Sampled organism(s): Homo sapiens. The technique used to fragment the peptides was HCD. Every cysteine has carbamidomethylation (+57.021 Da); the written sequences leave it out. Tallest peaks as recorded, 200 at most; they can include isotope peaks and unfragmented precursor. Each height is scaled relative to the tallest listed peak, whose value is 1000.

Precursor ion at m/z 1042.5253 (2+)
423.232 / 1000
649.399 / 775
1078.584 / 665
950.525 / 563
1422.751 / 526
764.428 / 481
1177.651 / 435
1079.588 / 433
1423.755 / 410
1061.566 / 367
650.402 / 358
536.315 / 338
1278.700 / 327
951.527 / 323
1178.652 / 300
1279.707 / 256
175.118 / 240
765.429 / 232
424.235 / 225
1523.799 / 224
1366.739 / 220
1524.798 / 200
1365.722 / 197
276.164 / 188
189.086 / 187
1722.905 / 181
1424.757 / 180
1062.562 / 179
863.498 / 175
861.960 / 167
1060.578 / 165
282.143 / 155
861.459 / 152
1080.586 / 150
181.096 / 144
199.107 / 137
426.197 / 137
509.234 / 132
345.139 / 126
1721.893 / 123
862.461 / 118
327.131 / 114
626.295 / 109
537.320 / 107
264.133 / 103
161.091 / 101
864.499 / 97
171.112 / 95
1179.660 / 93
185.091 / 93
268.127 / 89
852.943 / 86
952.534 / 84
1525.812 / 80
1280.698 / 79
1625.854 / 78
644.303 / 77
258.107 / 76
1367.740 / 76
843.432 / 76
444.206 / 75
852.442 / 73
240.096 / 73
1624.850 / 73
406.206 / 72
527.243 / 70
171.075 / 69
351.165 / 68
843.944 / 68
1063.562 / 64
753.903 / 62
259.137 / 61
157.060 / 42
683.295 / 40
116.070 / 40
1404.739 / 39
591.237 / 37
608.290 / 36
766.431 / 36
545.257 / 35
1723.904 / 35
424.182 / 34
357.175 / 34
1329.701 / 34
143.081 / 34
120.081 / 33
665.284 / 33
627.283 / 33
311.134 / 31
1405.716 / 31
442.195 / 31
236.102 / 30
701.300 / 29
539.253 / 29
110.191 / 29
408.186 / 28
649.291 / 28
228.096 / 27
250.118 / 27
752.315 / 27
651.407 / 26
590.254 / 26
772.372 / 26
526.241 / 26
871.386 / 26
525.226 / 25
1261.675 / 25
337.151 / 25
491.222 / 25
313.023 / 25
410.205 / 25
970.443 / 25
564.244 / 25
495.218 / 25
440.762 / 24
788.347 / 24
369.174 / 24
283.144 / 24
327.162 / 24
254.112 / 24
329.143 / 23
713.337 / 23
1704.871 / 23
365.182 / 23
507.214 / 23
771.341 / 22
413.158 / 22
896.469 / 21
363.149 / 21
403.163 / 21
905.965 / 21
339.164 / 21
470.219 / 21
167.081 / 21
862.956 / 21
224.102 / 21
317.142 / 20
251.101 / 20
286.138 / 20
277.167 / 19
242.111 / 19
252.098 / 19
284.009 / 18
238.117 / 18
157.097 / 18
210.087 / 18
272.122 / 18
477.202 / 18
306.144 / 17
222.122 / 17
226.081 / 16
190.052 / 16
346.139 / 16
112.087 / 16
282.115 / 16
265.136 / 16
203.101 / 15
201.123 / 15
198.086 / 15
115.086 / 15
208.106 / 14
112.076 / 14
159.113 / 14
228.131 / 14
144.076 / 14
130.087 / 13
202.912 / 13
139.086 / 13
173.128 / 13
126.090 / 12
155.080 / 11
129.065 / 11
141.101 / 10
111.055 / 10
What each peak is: y1+ +R = 175.118; y2+ +T = 276.164; y3+ +F = 423.232; y4+ +I = 536.315; y5+ +L = 649.399; y6+ +D = 764.428; y7+ +V = 863.498; y8+ +S = 950.525; y9+ +Q = 1078.584; y10+ +V = 1177.651; y11+ +T = 1278.700; y12+ +S = 1365.722; y13+ +G = 1422.751; y14+ +T = 1523.799; y15+ +T = 1624.850; y16+ +P = 1721.893; y16++ = 861.459; b2+ +TS = 189.086; b4+ +SS = 363.149; y2-NH3+ = 259.137; y3-NH3+ = 406.206; y9-H2O+ = 1060.578; y9-NH3+ = 1061.566; y11-NH3+ = 1261.675; y13-H2O+ = 1404.739; y13-NH3+ = 1405.716; y16-NH3+ = 1704.871; y16-H2O++ = 852.442; y16-NH3++ = 852.943; b2-H2O+ = 171.075; b3-H2O+ = 258.107; b4-H2O+ = 345.139; b5-H2O+ = 442.195; b8-H2O+ = 701.300; a2+ = 161.091; int SP-CO = 157.097; int SP-H2O = 167.081; int PT-CO = 171.112; int TV-CO = 173.128; int PT-H2O = 181.096; int SP = 185.091; int PT = 199.107; int TV = 201.123; int TT = 203.101; int VQ = 228.131; int SSP-H2O = 254.112; int SPT-H2O = 268.127; int SSP = 272.122; int SPT = 286.138; int PTTG = 357.175; int PTTGS = 444.206; int PTTGST = 545.257; Imm-R-NH3 = 112.087; Imm-F = 120.081; y2+ M+1 = 277.167; b4-H2O+ M+1 = 346.139; y3+ M+1 = 424.235; y4+ M+1 = 537.320; y5+ M+1 = 650.402; y5+ M+2 = 651.407; y6+ M+1 = 765.429; y6+ M+2 = 766.431; y16++ M+1 = 861.960; y16++ M+2 = 862.461; y16++ M+3 = 862.956; y7+ M+1 = 864.499; y8+ M+1 = 951.527; y8+ M+2 = 952.534; y9-NH3+ M+1 = 1062.562; y9-NH3+ M+2 = 1063.562; y9+ M+1 = 1079.588; y9+ M+2 = 1080.586; y10+ M+1 = 1178.652; y10+ M+2 = 1179.660; y11+ M+1 = 1279.707; y13+ M+1 = 1423.755; y13+ M+2 = 1424.757; y14+ M+1 = 1524.798; y14+ M+2 = 1525.812; y15+ M+1 = 1625.854; y16+ M+1 = 1722.905; y16+ M+2 = 1723.904
Shortlist:
1. TSSSPTTGSTVQSVDLIFTR (secure)
Error: -3.5 ppm
Share of listed intensity explained: 80%
Bond coverage: 17 of 19
Protein's organism: Homo sapiens
Measured neutral mass: 2083.036 Da